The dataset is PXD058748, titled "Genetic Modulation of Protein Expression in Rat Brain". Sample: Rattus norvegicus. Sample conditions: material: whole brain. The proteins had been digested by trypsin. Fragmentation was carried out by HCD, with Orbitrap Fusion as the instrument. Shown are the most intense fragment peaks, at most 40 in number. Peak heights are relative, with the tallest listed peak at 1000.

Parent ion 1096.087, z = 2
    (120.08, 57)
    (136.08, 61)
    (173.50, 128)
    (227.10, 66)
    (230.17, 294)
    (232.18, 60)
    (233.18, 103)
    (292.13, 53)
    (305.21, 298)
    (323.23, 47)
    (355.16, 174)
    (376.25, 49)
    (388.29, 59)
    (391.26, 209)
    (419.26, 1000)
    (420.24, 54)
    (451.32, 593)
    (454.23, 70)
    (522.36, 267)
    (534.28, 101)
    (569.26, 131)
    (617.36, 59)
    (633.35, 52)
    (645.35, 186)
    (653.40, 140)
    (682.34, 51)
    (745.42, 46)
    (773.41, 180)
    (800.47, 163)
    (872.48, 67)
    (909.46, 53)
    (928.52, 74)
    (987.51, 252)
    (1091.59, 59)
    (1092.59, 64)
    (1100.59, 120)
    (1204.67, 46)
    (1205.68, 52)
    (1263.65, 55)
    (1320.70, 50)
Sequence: (tmtpro)-NPEQVDLYQFMAK(tmtpro)
Confidence: 99%
Modified residues: a TMTpro tag on the N-terminus and a TMTpro tag on K13
Intensity explained: 81%
Cleavages seen: 11 of 12
Protein match: Methionine--tRNA ligase, cytoplasmic (Mars1, D3Z941)
Position in protein: 544-556
Taxon: Rattus norvegicus
Order not shown by the fragments: P2-E3
Ions assigned:
    (120.08, 57) imm(F)
    (136.08, 61) imm(Y)
    (173.50, 128) n/a
    (227.10, 66) PE internal
    (230.17, 294) n/a
    (232.18, 60) n/a
    (233.18, 103) n/a
    (292.13, 53) YQ internal
    (305.21, 298) whole tag
    (323.23, 47) n/a
    (355.16, 174) PEQ internal
    (376.25, 49) n/a
    (388.29, 59) n/a
    (391.26, 209) a1
    (419.26, 1000) b1
    (420.24, 54) n/a
    (451.32, 593) y1
    (454.23, 70) PEQV internal
    (522.36, 267) y2
    (534.28, 101) n/a
    (569.26, 131) PEQVD internal
    (617.36, 59) a3
    (633.35, 52) n/a
    (645.35, 186) b3
    (653.40, 140) y3
    (682.34, 51) PEQVDL internal
    (745.42, 46) a4
    (773.41, 180) b4
    (800.47, 163) y4
    (872.48, 67) b5
    (909.46, 53) n/a
    (928.52, 74) y5
    (987.51, 252) b6
    (1091.59, 59) y6
    (1092.59, 64) y6 isotope
    (1100.59, 120) b7
    (1204.67, 46) y7
    (1205.68, 52) y7 isotope
    (1263.65, 55) b8
    (1320.70, 50) n/a